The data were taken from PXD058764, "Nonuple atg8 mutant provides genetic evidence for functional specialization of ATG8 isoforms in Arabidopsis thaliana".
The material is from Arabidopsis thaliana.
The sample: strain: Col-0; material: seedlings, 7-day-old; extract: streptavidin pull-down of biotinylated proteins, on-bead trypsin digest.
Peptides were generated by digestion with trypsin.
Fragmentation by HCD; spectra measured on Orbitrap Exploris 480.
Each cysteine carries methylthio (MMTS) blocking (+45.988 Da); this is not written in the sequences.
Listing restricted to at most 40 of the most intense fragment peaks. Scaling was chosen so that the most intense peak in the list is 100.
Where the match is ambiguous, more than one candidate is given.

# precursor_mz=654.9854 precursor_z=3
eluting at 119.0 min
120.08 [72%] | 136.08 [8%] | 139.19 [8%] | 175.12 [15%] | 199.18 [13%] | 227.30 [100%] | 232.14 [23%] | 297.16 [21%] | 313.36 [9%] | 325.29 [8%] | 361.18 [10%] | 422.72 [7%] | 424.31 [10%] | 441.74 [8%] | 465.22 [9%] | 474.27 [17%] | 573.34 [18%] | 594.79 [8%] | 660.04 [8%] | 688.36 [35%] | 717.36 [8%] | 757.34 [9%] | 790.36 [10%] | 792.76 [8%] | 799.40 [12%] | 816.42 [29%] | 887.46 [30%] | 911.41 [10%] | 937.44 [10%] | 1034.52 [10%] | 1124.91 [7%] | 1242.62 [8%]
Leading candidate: PAQPITCATFAQDVLEGR - 0.99
Calculated mass: 1961.9339 Da
Precursor error: +0.2 ppm
Share of listed intensity explained: 56%
Backbone bonds with an ion: 11 of 17
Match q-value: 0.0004
Order not shown by the fragments: P1-Q3, P4-C7, A8-T9
Ions assigned: 120.08 -> imm(F) | 175.12 -> y1 | 232.14 -> y2 | 297.16 -> b3 | 361.18 -> y3 | 474.27 -> y4 | 573.34 -> y5 | 688.36 -> y6 | 757.34 -> b7 | 799.40 -> y7-NH3 | 816.42 -> y7 | 887.46 -> y8 | 911.41 -> b9-H2O | 1034.52 -> y9